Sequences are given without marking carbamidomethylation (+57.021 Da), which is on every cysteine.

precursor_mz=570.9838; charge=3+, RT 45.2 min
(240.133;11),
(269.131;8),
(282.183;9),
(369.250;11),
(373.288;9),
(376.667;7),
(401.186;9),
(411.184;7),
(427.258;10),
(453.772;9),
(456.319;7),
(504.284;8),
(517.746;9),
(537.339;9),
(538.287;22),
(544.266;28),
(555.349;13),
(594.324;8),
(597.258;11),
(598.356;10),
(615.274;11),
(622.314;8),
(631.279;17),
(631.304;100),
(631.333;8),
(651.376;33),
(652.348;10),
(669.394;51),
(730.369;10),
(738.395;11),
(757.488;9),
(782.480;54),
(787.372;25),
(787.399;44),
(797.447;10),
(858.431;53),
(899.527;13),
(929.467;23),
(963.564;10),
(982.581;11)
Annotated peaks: y6 at 544.266, y7 +S at 631.304, y8 +V at 730.369, y9 +G at 787.399, y10 +A at 858.431, y11 +A at 929.467, b6 at 555.349, b7 +N at 669.394, b8 +L at 782.480, b6-18 at 537.339, b7-18 at 651.376, b11-18 at 963.564
Plausible peptides: {"LASVIANLAAGVSGDGAPK": 0.90}
Calculated monoisotopic mass: 1709.9312 Da
Error: -1.0 ppm
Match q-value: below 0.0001
Protein's organism: Caulobacter vibrioides
Order not fixed by the main ion series: L1-A6, G14-K19

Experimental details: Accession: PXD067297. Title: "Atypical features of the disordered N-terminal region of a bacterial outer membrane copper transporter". The sample was sourced from Caulobacter vibrioides NA1000. Experimental condition: strain: NA1000; medium: PYE. Peptides were generated by digestion with trypsin. The measurements were made on timsTOF Pro.